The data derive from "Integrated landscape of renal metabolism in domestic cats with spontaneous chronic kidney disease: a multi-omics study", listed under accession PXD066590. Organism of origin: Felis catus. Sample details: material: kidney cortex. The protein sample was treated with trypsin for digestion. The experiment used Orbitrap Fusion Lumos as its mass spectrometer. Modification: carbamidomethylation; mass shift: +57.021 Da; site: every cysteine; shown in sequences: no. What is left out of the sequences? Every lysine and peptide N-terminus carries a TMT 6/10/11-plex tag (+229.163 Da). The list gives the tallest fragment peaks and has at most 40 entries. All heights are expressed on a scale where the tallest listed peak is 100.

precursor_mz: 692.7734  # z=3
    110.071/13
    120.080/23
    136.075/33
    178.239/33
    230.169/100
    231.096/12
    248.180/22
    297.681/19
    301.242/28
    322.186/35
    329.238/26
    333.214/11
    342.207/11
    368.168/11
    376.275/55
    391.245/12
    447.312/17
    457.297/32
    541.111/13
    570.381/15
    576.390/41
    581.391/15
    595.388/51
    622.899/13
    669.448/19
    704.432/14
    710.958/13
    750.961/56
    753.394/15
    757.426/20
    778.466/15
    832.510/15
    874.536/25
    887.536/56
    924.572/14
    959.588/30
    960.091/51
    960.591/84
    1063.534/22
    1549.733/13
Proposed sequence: VQIVYKPVDLSK
Confidence: near certain, 99%
Modifications: only the fixed ones
Formula: C89[13C]12H169N18[15N]3O24
Calculated monoisotopic mass: 2075.2963 Da
Share of listed intensity explained: 53%
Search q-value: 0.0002
Protein: Microtubule-associated protein (MAPT, A0ABI7XG37)
Protein positions: 700-711
Protein's organism: Felis catus
Observed mass: 2075.298 Da
Fragment ions: 136.075 (Y immonium) | 230.169 (whole tag) | 301.242 (a1+) | 329.238 (b1+) | 376.275 (y1+) | 457.297 (b2+) | 570.381 (b3+) | 576.390 (y3+) | 595.388 (b6++) | 622.899 (y7++) | 669.448 (b4+) | 704.432 (y8++) | 750.961 (b9++) | 832.510 (b5+) | 874.536 (y11++) | 887.536 (y6+)